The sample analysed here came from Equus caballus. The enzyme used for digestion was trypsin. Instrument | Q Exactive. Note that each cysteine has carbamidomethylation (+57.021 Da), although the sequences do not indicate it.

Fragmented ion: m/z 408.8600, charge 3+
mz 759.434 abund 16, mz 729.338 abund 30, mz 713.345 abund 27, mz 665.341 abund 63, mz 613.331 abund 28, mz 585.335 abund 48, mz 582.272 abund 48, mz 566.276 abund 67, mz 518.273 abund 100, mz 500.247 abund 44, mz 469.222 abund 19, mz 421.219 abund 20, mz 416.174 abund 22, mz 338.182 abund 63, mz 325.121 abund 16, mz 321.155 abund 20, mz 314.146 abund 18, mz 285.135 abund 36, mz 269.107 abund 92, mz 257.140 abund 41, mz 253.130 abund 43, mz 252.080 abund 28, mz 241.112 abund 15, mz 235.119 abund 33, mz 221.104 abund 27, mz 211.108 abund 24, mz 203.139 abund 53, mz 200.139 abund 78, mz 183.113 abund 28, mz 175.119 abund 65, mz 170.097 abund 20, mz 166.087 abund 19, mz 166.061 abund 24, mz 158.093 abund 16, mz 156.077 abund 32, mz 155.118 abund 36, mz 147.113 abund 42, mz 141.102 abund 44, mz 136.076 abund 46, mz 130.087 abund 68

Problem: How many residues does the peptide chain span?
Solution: Length: 9 residues.

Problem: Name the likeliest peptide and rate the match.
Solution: NIM[+15.9949]HFPMYR (prob. 95%)

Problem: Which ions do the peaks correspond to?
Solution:
immonium Y 136.076
y1-NH3 158.093
y1 175.119
a2 200.139
b2-NH3 211.108
y2-NH3 321.155
y2 338.182
y3 469.222
y4 566.276
y5 713.345

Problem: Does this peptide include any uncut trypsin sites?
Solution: No, none.

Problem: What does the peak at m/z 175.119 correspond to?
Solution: m/z 175.119 is assigned as y1, that is, the last residue (R), charge 1+.

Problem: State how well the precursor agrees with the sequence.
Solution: Against the calculated m/z of 408.8599, the error is +0.2 ppm.